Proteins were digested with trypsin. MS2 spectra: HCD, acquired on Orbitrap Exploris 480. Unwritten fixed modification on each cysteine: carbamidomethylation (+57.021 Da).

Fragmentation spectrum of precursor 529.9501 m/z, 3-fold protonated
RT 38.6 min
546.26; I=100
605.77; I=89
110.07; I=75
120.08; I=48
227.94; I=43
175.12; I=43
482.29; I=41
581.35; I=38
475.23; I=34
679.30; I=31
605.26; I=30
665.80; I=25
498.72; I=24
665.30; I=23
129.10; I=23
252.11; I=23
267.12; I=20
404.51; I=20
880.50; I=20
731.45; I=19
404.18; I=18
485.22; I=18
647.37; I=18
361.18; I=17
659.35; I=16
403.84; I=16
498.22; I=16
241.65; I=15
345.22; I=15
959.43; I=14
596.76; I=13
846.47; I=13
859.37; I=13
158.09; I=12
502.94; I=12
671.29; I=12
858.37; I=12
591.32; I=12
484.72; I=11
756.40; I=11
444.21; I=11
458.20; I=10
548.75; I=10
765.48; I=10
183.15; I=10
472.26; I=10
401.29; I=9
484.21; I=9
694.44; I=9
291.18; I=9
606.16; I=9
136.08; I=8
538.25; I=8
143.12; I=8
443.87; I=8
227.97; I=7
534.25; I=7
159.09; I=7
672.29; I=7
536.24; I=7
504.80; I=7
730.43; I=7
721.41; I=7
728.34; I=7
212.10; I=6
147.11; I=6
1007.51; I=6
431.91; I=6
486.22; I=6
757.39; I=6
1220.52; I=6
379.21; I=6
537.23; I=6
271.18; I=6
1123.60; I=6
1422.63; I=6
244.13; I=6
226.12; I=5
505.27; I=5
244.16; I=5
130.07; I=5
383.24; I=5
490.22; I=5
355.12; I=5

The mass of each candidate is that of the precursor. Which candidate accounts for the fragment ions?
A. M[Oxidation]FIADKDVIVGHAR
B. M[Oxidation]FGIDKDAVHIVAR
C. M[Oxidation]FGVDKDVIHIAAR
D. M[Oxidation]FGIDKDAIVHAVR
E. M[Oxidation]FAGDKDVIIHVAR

Candidate D.

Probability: 0.99
Fragment ions:
110.07: imm. H
120.08: imm. F
175.12: y1
482.29: y4
581.35: y5
267.12: a2
880.50: y8
647.37: y12++
241.65: y4++
345.22: y3
158.09: y1-NH3
765.48: y7
694.44: y6
291.18: y5++
504.80: y9++
1007.51: b9
383.24: y7++